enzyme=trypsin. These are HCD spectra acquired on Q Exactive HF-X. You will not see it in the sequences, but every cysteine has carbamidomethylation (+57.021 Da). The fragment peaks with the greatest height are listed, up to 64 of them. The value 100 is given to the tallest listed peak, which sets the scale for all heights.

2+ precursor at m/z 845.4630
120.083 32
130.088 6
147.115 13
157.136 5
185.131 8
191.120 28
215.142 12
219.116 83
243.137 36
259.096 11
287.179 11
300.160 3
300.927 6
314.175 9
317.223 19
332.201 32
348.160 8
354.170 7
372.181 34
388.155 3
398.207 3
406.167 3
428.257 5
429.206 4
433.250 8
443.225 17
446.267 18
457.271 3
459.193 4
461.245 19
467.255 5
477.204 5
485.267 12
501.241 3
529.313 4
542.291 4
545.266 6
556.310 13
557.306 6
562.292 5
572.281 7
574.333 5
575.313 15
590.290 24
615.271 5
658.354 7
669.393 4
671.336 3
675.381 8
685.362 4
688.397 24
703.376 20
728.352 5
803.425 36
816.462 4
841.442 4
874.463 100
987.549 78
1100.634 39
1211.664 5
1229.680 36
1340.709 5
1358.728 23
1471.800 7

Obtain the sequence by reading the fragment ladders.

A precursor at m/z 845.4630 with charge 2+ means a neutral mass of 1688.911 Da.

The y series goes from the C-terminus, and its starting value is water plus a proton (19.018):
y1 147.115: +128.097 = K
y3 317.223: +170.108 = a gap consistent with A + V, or G + L/I
y4 446.267: +129.044 = E
y5 575.313: +129.046 = E
y6 688.397: +113.084 = L/I
y7 803.425: +115.028 = D
y8 874.463: +71.038 = A
y9 987.549: +113.086 = L/I
y10 1100.634: +113.085 = L/I
y11 1229.680: +129.046 = E
y12 1358.728: +129.048 = E
y13 1471.800: +113.072 = L/I
Subtracting the last y ion from MH+: 218.12 = a gap consistent with A + F

b series, reading in from the N-terminus, initial value a proton (1.007):
b2 219.116: +218.109 = a gap consistent with A + F
b3 332.201: +113.085 = L/I
b4 461.245: +129.044 = E
b5 590.290: +129.045 = E
b6 703.376: +113.086 = L/I
b7 816.462: +113.086 = L/I

Result: <gap 218.109>LEELLADLEE<gap 170.108>K, incomplete where a mass is shown. Each L may be isoleucine.

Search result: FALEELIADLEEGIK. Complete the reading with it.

218.109: FA, 218.106 by calculation
170.108: GI, 170.106 by calculation
Its calculated mass is 1688.887 Da, and the precursor gives 1688.911.

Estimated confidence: firm
Identified fragments: 147.115: y1, 317.223: y3, 446.267: y4, 575.313: y5, 688.397: y6, 803.425: y7, 874.463: y8, 987.549: y9, 1100.634: y10, 1229.680: y11, 1358.728: y12, 1471.800: y13, 219.116: b2, 332.201: b3, 461.245: b4, 590.290: b5, 703.376: b6, 816.462: b7, 130.088: y1-17, 428.257: y4-18, 557.306: y5-18, 1211.664: y11-18, 1340.709: y12-18, 572.281: b5-18, 685.362: b6-18, 191.120: a2, 433.250: a4, 562.292: a5, 675.381: a6, 157.136: internal-AL-28, 185.131: internal-AL, 215.142: internal-LE-28, 243.137: internal-LE, 259.096: internal-EE, 300.160: internal-IAD, 314.175: internal-ALE, 354.170: internal-LEE-18, 372.181: internal-LEE, 429.206: internal-ADLE, 485.267: internal-LEEL, 120.083: immonium F